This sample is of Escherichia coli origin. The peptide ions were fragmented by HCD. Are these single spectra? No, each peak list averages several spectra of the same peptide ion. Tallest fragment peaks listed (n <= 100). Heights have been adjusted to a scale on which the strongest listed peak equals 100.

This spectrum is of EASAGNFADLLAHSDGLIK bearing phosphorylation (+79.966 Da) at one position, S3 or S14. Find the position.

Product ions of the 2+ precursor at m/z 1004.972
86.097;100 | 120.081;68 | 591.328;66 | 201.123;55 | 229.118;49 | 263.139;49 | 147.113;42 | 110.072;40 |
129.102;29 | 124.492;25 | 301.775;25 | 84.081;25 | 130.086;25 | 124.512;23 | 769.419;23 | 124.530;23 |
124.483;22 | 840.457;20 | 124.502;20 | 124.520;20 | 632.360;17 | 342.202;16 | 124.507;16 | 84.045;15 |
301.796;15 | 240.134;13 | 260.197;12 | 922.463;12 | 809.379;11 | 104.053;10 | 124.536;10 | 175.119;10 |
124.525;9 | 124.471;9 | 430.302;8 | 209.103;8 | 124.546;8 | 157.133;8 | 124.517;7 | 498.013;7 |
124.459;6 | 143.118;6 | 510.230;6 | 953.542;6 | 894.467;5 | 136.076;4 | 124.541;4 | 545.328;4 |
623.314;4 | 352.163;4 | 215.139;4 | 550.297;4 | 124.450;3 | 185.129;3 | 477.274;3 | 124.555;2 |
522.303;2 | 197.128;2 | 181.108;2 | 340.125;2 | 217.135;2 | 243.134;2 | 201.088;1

There is a fit between y11++ at 591.328, y7+ at 769.419 and y8+ at 840.457 and S3, and none between y11++ at 591.328, y7+ at 769.419 and y8+ at 840.457 and S14. The peptide is EAS(ph)AGNFADLLAHSDGLIK, with the modification on S3.

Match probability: 99%
What each peak is: {"84.05": "immonium E-H2O", "84.08": "immonium K-NH3", "86.10": "immonium L/I", "110.07": "immonium H", "120.08": "immonium F", "129.10": "y1-H2O+", "130.09": "y1-NH3+", "147.11": "y1+", "157.13": "int. LA-CO", "181.11": "int. AH-CO", "185.13": "int. LA", "201.09": "b2+", "201.12": "int. DL-CO", "209.10": "int. AH", "229.12": "int. DL", "260.20": "y2+", "340.13": "int. HSD", "342.20": "int. DLL", "430.30": "y4+", "477.27": "y9++", "545.33": "y5+", "591.33": "y11++", "632.36": "y6+", "769.42": "y7+", "840.46": "y8+", "953.54": "y9+"}